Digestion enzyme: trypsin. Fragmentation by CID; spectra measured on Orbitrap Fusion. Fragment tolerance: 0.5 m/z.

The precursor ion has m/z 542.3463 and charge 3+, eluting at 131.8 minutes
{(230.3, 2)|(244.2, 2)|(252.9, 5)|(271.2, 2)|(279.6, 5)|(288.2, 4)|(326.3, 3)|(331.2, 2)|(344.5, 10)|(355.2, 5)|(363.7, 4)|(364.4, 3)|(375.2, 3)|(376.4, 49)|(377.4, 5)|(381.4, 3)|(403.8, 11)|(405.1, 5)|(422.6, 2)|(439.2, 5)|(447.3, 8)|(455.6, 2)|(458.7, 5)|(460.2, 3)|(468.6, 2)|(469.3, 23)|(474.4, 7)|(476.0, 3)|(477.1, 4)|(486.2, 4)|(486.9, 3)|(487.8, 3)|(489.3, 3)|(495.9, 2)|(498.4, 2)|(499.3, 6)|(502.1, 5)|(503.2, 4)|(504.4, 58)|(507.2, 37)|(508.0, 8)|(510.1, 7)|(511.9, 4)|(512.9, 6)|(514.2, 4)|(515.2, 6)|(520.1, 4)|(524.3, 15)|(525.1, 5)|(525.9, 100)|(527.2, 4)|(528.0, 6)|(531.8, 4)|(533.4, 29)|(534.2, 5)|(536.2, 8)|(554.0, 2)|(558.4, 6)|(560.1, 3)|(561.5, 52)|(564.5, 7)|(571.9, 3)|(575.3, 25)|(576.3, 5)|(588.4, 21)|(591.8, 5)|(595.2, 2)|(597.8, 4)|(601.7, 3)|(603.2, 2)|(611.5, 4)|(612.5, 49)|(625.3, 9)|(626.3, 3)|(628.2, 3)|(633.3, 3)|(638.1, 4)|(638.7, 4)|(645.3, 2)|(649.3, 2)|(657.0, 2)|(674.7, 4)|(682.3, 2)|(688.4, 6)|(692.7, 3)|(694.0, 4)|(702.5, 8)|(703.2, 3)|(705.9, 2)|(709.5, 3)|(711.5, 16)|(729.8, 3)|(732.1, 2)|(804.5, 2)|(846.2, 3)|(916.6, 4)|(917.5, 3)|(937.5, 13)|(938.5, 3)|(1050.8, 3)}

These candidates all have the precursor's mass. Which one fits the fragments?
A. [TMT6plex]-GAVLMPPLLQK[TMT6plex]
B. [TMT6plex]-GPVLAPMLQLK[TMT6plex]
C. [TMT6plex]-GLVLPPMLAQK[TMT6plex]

Option C. For the b and y ions, the match counts are 4 for A, 4 for B and 15 for C.

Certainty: secure, 99%
Labelled peaks: {"b8^2": 525.9, "y2": 504.4, "b9^2": 561.5, "y1": 376.4, "b4": 612.5, "y7^2": 507.2, "y3": 575.3, "b7^2": 469.3, "b6^2": 403.8, "b10^2": 625.3, "y1 13C": 377.4, "y3 13C": 576.3, "y6": 916.6, "b5": 709.5, "b8": 1050.8, "y6 13C": 917.5}